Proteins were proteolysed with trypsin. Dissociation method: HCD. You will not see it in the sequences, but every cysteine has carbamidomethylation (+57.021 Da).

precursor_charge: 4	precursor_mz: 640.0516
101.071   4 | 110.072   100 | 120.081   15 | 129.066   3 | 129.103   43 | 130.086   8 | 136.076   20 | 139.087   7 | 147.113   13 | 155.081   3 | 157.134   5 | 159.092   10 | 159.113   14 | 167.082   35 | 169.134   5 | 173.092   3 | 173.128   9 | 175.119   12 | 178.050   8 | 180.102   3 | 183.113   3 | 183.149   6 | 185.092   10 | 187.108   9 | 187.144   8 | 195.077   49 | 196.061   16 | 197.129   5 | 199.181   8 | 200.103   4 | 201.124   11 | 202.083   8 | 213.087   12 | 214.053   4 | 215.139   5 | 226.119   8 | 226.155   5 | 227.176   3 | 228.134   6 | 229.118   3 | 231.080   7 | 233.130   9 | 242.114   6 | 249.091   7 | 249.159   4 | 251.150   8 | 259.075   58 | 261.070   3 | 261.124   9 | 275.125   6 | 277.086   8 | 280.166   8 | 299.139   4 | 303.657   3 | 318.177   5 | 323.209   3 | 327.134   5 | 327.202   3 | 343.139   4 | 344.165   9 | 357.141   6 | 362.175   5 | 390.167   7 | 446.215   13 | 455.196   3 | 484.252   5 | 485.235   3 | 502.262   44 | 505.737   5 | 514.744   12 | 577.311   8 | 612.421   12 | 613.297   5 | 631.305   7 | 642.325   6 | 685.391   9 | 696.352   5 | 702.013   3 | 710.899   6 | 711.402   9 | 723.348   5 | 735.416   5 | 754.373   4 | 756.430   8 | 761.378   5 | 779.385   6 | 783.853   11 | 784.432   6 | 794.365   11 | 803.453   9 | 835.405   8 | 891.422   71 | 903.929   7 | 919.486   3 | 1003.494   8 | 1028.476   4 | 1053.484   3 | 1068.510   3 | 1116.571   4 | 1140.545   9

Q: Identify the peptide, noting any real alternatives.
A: EM(+15.99)ITM(+15.99)LHYDLLHHPYEPSGNK (near certain)

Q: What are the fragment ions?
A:
110.072  imm(H)
129.103  y1-H2O
130.086  y1-NH3
136.076  imm(Y)
147.113  y1
167.082  int. PS-H2O
185.092  int. PS
187.144  int. IT-CO
197.129  int. IT-H2O
199.181  int. LL-CO
201.124  int. DL-CO
213.087  b2-CH4SO
215.139  int. IT
227.176  int. LL
229.118  int. DL
233.130  int. M(+15.99)I-CO
242.114  int. PSG
249.091  a2
251.150  int. LH
259.075  b2-H2O
261.124  int. M(+15.99)I
275.125  int. HH
277.086  b2
318.177  y3
362.175  a3
390.167  b3
446.215  y8²⁺
484.252  y5-H2O
485.235  y5-NH3
502.262  y5
505.737  y9-H2O²⁺
514.744  y9²⁺
613.297  y6-H2O
631.305  y6
696.352  y12²⁺
723.348  y18³⁺
794.365  y7
835.405  y14²⁺
891.422  y8
903.929  y15²⁺
1028.476  y9

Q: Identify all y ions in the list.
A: y1, y3, y5, y6, y7, y8, y9, y12, y14, y15 and y18.

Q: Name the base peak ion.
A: m/z 110.072: imm(H), the immonium ion of histidine.